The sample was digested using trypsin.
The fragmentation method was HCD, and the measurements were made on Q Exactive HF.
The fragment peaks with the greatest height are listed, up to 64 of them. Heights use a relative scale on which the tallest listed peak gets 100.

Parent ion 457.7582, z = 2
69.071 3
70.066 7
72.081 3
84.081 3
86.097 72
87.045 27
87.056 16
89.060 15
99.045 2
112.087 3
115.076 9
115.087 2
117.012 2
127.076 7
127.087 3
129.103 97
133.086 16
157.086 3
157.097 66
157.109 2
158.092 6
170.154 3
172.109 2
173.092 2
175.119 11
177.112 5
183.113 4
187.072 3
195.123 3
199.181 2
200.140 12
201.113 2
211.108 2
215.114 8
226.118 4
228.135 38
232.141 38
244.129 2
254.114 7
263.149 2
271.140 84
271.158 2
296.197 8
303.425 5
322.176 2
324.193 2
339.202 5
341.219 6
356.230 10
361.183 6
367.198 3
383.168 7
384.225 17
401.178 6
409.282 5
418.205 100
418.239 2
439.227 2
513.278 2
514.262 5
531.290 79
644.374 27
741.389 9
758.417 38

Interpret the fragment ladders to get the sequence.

Precursor (2+) at m/z 457.7582: neutral mass 913.502 Da.

y ions in order from the C-terminus, measured from water plus a proton (19.018):
y1 175.119: +156.101 = R
y2 232.141: +57.022 = G
y3 361.183: +129.042 = E
y4 418.205: +57.022 = G
y5 531.290: +113.085 = L/I
y6 644.374: +113.084 = L/I
y7 758.417: +114.043 = N
Last y ion to whole peptide (MH+): 156.09 = a gap (could be R, or G + V, in either order)

b ladder, starting at 1.007 for a proton, read from the N-terminus:
b? 157.097: +156.090 = a gap (could be R, or G + V, in either order)
b? 271.140: +114.043 = N
b? 384.225: +113.085 = L/I

Combined: {156.090}NLLGEGR. These steps give only the mass of each gap. I and L are not distinguished.

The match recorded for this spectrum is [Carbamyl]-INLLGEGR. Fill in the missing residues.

The gap of 156.090 is [Carbamyl]-I, calculated 156.090.
Peptide mass: 913.498 Da (calculated).

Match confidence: 90%
Fragment ions:
- 418.205: y4
- 129.103: a1
- 271.140: b2
- 531.290: y5
- 86.097: immonium L/I
- 157.097: b1
- 232.141: y2
- 758.417: y7
- 228.135: NL internal
- 644.374: y6
- 384.225: b3
- 87.056: immonium N
- 200.140: NL-CO internal
- 175.119: y1
- 356.230: a3
- 741.389: y7-NH3
- 215.114: y2-NH3
- 254.114: b2-NH3
- 341.219: NLL internal
- 361.183: y3
- 158.092: y1-NH3
- 401.178: y4-NH3
- 514.262: y5-NH3
- 112.087: immonium R-NH3
- 367.198: b3-NH3
- 187.072: GE internal
- 157.109: y1-H2O
- 513.278: y5-H2O